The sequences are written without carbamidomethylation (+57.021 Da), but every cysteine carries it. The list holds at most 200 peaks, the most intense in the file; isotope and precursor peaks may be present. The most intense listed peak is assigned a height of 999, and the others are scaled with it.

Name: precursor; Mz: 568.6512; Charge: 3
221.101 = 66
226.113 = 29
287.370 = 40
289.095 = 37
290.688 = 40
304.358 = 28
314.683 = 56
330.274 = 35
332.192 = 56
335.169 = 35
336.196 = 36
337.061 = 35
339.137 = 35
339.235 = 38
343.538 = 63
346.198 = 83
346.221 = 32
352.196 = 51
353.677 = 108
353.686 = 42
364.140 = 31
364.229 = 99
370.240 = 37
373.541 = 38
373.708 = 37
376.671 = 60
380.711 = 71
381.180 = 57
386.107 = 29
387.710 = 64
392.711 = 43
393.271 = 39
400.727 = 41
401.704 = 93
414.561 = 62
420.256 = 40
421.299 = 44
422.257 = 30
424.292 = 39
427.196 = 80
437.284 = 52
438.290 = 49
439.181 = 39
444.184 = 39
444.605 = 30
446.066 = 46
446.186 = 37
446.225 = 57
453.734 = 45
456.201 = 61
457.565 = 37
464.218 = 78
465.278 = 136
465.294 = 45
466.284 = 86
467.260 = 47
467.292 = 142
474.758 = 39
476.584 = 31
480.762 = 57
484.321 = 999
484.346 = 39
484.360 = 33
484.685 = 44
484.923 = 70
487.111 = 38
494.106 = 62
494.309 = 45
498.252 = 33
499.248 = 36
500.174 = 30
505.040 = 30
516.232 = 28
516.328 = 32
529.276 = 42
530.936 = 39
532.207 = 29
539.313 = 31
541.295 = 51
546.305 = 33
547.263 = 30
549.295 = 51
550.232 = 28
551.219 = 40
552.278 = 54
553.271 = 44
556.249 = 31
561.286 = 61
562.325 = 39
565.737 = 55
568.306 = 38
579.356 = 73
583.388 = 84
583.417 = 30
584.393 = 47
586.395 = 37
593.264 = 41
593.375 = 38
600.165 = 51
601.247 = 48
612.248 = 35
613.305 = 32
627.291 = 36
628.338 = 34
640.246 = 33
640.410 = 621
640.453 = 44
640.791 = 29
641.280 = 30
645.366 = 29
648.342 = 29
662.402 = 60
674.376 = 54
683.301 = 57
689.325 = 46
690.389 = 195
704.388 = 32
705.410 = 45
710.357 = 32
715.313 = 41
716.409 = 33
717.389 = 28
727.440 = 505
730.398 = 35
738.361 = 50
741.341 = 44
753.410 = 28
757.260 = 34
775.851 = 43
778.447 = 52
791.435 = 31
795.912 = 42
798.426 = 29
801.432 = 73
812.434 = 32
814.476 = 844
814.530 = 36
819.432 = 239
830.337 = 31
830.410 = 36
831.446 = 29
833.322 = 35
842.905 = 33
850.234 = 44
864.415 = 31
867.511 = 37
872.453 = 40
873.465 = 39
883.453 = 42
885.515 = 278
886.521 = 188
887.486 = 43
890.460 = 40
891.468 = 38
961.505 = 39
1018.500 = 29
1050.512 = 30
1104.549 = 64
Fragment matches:
mz,ion
484.321,y4
583.388,y5 +V
640.410,y6 +G
727.440,y7 +S
814.476,y8 +S
885.515,y9 +A
364.229,b3 +LLH
465.278,b4 +T
562.325,b5 +P
690.389,b6 +Q
819.432,b7 +E
890.460,b8 +A
561.286,b11²⁺ +SSG
370.240,y3-NH3
467.292,y4-NH3
867.511,y9-H2O
346.221,b3-H2O
801.432,b7-H2O
401.704,b7-NH3²⁺
872.453,b8-H2O
552.278,b11-H2O²⁺
437.284,a4
791.435,a7
352.196,internal LHT
466.284,b4 13C
584.393,y5 13C
886.521,y9 13C
891.468,b8 13C
Putative peptide: LLHTPQEASSGVPIVR
Match confidence: 0.99
Modifications: none | Calculated mass: 1702.9366 Da | Precursor error: -2.8 ppm | Order taken from the database: L1-H3, P13-R16

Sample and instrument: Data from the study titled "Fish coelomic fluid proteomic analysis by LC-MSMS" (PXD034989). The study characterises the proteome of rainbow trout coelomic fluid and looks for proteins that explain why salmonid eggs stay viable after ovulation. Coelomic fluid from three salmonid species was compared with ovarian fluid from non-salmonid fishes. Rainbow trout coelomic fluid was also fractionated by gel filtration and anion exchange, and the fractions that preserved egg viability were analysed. Protease used: trypsin. Data were collected on timsTOF Pro.